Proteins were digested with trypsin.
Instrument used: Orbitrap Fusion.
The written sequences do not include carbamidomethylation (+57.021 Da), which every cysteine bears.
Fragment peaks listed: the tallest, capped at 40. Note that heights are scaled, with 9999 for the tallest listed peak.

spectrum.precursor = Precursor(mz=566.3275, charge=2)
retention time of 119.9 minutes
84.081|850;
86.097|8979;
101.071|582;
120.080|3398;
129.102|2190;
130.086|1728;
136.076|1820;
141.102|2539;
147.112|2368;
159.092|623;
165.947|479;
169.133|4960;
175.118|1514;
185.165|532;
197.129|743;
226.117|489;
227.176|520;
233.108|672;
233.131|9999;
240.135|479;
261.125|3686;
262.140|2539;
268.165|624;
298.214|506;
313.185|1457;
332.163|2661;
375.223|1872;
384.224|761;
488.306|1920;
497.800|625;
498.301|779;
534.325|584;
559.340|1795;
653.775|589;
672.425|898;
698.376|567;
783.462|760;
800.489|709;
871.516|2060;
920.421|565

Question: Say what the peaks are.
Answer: 147.112: y1, 262.140: y2, 375.223: y3, 488.306: y4, 559.340: y5, 672.425: y6, 800.489: y7, 871.516: y8, 261.125: b2, 332.163: b3, 129.102: y1-H2O, 130.086: y1-NH3, 783.462: y7-NH3, 197.129: b2-CH4SO, 268.165: b3-CH4SO, 233.131: a2, 534.325: prec-CH4SO++, 227.176: int LL, 298.214: int IAL, 313.185: int LAQ, 384.224: int AQIA, 84.081: Imm-K-NH3, 86.097: Imm-L/I, 101.071: Imm-Q

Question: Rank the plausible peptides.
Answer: M[+15.9949]LAQIALLDK
Conf.: secure, 99%
Next best: none in contention

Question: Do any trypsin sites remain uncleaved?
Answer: Zero.

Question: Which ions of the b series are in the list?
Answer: b2 and b3.

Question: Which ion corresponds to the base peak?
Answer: The ion a2 gives the peak at m/z 233.131; it corresponds to the first 2 residues (ML), charge 1+, minus CO.

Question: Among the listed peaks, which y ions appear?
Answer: y1, y2, y3, y4, y5, y6, y7 and y8.